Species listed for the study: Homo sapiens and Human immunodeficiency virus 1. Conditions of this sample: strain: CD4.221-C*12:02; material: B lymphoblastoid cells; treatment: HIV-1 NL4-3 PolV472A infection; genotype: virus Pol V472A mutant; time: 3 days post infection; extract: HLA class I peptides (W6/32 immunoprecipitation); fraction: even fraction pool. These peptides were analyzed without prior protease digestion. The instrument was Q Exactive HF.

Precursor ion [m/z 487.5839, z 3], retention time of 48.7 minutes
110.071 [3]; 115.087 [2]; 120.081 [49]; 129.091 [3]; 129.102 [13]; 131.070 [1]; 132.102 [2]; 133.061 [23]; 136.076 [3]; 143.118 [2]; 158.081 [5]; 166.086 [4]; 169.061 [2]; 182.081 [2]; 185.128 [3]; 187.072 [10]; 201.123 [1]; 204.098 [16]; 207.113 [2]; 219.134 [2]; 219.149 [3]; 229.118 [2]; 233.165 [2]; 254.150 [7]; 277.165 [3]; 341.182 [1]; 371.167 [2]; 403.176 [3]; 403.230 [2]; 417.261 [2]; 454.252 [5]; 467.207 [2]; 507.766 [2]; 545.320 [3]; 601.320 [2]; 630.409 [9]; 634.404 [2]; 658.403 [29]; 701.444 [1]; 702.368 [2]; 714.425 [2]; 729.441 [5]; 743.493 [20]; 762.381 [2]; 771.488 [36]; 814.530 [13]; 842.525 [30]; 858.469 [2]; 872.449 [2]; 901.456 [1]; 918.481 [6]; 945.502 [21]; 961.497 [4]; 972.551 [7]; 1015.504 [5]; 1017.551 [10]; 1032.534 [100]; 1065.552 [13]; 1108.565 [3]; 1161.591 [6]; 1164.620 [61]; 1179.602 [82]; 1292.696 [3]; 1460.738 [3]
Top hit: (pyro)-QGIFSSRTFHRAA 99%
Mass error: -1.5 ppm
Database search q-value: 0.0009
Source protein: Secretory carrier-associated membrane protein 2 (SCAMP2, O15127)
Position in protein: 306-318
Species: Homo sapiens
Neutral mass: 1459.730 Da
Matched peaks: 110.071 (H immonium); 120.081 (F immonium); 169.061 (b2+); 254.150 (a3+); 454.252 (y4+); 507.766 (y9-H2O++); 601.320 (y5+); 702.368 (y6+); 858.469 (y7+); 945.502 (y8+); 1015.504 (y9-NH3+); 1032.534 (y9+); 1161.591 (y10-H2O+); 1179.602 (y10+); 1292.696 (y11+); 1460.738 (prec+)